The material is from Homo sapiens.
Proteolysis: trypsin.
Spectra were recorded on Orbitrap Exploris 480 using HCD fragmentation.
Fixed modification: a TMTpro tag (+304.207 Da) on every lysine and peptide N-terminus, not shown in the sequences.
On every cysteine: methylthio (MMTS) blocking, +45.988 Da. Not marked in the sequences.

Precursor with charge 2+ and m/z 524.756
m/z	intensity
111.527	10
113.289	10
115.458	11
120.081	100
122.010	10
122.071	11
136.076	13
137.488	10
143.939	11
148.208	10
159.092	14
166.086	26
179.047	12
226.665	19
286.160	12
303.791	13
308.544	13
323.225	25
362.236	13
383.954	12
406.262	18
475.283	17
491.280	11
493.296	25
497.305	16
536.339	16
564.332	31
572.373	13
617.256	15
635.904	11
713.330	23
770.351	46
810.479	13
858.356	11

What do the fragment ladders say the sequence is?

The precursor at m/z 524.756 with charge 2+ has a neutral mass of 1047.497 Da.

b series | from N-terminus | start H+ (1.007):
b1 406.262: +405.255 = T with the terminal +304.21
b2 493.296: +87.034 = S
b3 564.332: +71.036 = A
b4 713.330: +148.998 = C(+45.99)
b5 770.351: +57.021 = G
Remainder from the last b ion to MH+ minus water: 260.14 = a gap that could be F + L/I

What the steps support is TSACG{260.14}; they leave the rest open.

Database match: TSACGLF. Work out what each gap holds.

- LF: calculated 260.152, observed 260.14
Total: 1047.505 Da calculated, 1047.497 Da from the precursor.

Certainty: 0.99
Assigned peaks: immonium F 120.08 | y1 166.09 | b1 406.26 | b2-H2O 475.28 | b2 493.30 | a3 536.34 | b3 564.33 | b4 713.33 | b5 770.35